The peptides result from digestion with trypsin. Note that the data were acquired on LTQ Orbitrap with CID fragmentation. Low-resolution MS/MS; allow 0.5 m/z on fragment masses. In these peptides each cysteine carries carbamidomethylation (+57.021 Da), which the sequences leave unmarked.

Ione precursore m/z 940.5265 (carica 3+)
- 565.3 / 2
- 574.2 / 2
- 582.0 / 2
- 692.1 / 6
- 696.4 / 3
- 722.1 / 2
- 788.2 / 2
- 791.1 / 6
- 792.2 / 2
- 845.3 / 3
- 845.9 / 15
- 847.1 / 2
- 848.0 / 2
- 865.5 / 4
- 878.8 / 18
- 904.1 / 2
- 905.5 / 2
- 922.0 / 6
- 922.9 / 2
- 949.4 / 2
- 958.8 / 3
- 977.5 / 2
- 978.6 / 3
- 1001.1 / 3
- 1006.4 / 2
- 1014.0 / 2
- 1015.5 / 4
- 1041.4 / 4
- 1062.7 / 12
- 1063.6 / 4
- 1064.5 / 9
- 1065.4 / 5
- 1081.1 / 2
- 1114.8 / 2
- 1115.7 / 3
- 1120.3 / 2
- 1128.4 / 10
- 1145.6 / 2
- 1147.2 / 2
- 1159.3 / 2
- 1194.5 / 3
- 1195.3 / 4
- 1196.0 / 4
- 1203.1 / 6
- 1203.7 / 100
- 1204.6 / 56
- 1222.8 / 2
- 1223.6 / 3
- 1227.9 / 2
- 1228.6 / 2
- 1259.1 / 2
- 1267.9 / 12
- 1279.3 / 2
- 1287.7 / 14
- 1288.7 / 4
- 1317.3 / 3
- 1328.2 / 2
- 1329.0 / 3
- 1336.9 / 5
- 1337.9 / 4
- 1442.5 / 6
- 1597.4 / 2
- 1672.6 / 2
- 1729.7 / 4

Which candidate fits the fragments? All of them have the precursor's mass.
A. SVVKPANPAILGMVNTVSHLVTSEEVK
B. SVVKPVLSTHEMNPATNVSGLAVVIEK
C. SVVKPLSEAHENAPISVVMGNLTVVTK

Answer: A
Count the b and y ions that match: 30 for A, 7 for B and 4 for C.

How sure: 99%
Fragment ions: y(6) = 692.1 | y(7) +V = 791.1 | y(9) +HL = 1041.4 | y(10) +S = 1128.4 | y(13) +NTV = 1442.5 | y(15) +MV = 1672.6 | y(16) +G = 1729.7 | y(17)++ +L = 922.0 | y(20)++ +PAI = 1062.7 | y(23)++ +PAN = 1203.7 | y(24)++ +K = 1267.9 | y(25)+++ +V = 878.8 | b(10) = 977.5 | b(21)++ = 1064.5 | b(25)++ = 1287.7 | y(23)-H2O++ = 1194.5 | b(26)-H2O++ = 1328.2 | y(7) isotope = 792.2